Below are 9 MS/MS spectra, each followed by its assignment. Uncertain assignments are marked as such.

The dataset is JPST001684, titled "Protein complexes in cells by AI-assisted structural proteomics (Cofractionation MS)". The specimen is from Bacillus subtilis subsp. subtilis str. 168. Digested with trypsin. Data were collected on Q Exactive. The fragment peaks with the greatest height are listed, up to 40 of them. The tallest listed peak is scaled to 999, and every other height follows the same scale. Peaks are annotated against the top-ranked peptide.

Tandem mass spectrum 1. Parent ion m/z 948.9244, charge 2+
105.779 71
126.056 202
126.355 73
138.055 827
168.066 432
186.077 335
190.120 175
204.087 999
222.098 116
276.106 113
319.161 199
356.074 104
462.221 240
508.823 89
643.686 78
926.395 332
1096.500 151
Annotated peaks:
y10+ 926.395
y12+ 1096.500
Possible identities:
1. ENC[+71.0371]NGLVAVGGGSSM[+15.9949]DTAK | tentative, 60%
2. another sequence or form | tentative, 40%

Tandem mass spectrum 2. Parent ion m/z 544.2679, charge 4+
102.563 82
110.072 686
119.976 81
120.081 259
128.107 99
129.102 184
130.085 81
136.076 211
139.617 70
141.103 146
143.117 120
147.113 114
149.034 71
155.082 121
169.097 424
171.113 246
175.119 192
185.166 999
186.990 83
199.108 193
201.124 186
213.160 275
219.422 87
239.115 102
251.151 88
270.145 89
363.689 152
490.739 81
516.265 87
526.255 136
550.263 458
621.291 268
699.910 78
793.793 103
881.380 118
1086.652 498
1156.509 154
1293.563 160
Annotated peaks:
y4+ 550.263
y5+ 621.291
y7+ 881.380
y9+ 1156.509
y10+ 1293.563
b2+ 213.160
a2+ 185.166
internal PA-CO 141.103
internal AV-CO 143.117
internal PA 169.097
internal AV 171.113
internal TP 199.108
internal VT 201.124
internal TPA 270.145
imm(H) 110.072
imm(F) 120.081
imm(Y) 136.076
Possible identities:
1. IVTPAVYHHFQMEAPRYD | fairly confident, 90%
Mass error: +0.5 ppm; Bonds covered: 6 of 17

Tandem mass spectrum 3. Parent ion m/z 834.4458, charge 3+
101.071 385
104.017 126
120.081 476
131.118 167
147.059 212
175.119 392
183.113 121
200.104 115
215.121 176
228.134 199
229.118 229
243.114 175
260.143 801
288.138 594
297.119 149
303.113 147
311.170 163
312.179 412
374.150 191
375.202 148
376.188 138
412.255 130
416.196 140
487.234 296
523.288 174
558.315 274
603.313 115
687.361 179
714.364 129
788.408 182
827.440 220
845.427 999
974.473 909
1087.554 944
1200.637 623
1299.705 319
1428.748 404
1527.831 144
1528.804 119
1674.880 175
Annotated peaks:
y1+ 175.119
y2+ 312.179
y4+ 558.315
y5+ 687.361
y6+ 788.408
y7+ 845.427
y8+ 974.473
y9+ 1087.554
y10+ 1200.637
y11+ 1299.705
y12+ 1428.748
y14+ 1674.880
b2+ 288.138
b3+ 416.196
b4+ 487.234
b6+ 714.364
b7+ 827.440
a2+ 260.143
internal QA 200.104
internal IN 228.134
internal VE 229.118
internal C[+71.0371]Q 303.113
internal C[+71.0371]QA 374.150
internal NLF 375.202
internal FVE 376.188
internal AINL 412.255
imm(Q) 101.071
imm(F) 120.081
Possible identities:
1. LC[+71.0371]QAINLFVEVLLEGTEFVHR | fairly confident, 90%

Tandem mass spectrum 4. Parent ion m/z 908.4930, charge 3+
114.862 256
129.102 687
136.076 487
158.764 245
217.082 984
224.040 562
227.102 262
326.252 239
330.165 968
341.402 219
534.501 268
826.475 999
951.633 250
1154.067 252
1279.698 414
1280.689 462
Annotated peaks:
y8+ 826.475
y13+ 1279.698
b2+ 217.082
b3+ 330.165
internal PE 227.102
imm(Y) 136.076
Possible identities:
1. SEIVISAVKPEQYPEGGLPEIALAGR | tentative, 60%
2. another sequence or form | tentative, 40%

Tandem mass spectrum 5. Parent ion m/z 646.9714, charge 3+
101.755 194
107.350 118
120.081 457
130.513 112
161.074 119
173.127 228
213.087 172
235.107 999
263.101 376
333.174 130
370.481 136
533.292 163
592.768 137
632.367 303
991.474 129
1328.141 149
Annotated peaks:
y3+ 333.174
y5+ 533.292
y6+ 632.367
b2+ 263.101
a2+ 235.107
internal DP 213.087
imm(F) 120.081
Possible identities:
1. DFESLGMDPDTVVLSGEK | tentative, 60%
2. another sequence or form | tentative, 40%

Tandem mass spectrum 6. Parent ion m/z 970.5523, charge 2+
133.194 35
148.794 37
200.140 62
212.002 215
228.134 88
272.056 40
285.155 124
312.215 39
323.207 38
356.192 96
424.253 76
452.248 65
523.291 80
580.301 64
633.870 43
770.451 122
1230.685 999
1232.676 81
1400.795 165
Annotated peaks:
y7+ 770.451
y11+ 1230.685
y13+ 1400.795
b2+ 228.134
b3+ 285.155
b4+ 356.192
b5-NH3+ 452.248
b6-NH3+ 523.291
a2+ 200.140
Possible identities:
1. NIGALAGLPYTVPAITVNR | fairly confident, 90%
Mass error: +0.5 ppm; Bonds covered: 6 of 18

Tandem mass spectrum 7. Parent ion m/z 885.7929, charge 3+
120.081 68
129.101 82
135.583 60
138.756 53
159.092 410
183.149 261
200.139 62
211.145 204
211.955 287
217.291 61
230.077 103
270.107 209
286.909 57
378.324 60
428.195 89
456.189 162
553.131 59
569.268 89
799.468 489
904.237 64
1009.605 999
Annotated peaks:
y7+ 799.468
y9+ 1009.605
b3+ 230.077
y1-H2O+ 129.101
internal PL-CO 183.149
internal PL 211.145
internal PGD 270.107
internal PGDW 456.189
internal PGDWL 569.268
imm(W) 159.092
Possible identities:
1. DGGLSEYASVPGDWLVPLPQNLSLK | tentative, 60%
2. another sequence or form | tentative, 40%

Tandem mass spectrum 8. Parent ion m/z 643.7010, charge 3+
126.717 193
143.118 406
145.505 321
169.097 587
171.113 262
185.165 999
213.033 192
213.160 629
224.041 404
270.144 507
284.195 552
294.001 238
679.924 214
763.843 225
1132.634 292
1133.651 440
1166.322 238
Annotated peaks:
y11+ 1132.634
b2+ 213.160
b3+ 284.195
a2+ 185.165
internal TPA 270.144
Possible identities:
1. IVAITPAMPVGSKLEGFAK | tentative, 60%
2. another sequence or form | tentative, 40%

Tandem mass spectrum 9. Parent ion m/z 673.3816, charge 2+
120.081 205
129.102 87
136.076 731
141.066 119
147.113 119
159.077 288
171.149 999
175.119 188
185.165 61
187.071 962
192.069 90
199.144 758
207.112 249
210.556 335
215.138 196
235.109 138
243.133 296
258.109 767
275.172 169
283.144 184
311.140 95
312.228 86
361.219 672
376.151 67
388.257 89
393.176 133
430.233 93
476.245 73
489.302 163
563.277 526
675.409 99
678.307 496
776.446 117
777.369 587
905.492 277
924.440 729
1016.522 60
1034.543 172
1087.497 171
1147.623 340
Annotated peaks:
y1+ 147.113
y2+ 275.172
y3+ 388.257
y4+ 489.302
y6+ 675.409
y7+ 776.446
y8+ 905.492
y9+ 1034.543
y10+ 1147.623
b2+ 199.144
b3+ 312.228
y1-H2O+ 129.102
y9-H2O+ 1016.522
a2+ 171.149
Possible identities:
1. VVLEETSVTIQK | confident, 99%
Mass error: -1.0 ppm; Bonds covered: 9 of 11